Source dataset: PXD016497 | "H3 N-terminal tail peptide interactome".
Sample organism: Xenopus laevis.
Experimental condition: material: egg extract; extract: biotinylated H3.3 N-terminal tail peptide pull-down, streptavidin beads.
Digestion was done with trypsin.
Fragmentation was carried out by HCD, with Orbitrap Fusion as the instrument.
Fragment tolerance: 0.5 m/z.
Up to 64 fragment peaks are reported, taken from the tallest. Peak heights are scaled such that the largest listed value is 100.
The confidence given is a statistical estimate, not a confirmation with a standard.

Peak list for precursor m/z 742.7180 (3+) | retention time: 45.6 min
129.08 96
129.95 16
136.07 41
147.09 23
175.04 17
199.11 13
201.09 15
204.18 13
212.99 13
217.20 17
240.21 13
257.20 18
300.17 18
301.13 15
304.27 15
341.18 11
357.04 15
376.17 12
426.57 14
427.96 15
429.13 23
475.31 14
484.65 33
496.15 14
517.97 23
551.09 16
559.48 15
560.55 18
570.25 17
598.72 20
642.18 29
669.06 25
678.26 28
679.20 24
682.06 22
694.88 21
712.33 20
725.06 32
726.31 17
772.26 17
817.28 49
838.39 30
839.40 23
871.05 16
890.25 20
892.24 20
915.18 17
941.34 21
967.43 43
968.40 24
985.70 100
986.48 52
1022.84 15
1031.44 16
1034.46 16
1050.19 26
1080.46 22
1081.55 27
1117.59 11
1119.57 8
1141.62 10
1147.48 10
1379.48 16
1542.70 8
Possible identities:
* KKPDSQYGELIESYIRDGK: very strong, 99%
Modified residues: none; Molecular formula: C98H156N26O33; Calculated mass: 2225.1328 Da; Intensity explained: 40%; Order taken from the database: P3-Q6, G8-L10, Y14-I15, R16-D17
Fragment assignments: 985.70 [y_17++], 129.08 [y_1-H2O or b_2++], 967.43 [y_8], 136.07 [Y immonium], 484.65 [y_8++], 838.39 [y_7], 968.40 [y_8 M+1], 147.09 [y_1], 1080.46 [y_9], 694.88 [b_12++], 257.20 [b_2], 772.26 [y_13++], 570.25 [y_5-H2O], 1379.48 [y_12], 1031.44 [b_18-H2O++], 475.31 [y_4], 240.21 [b_2-NH3], 204.18 [y_2], 376.17 [y_6++], 1542.70 [y_13]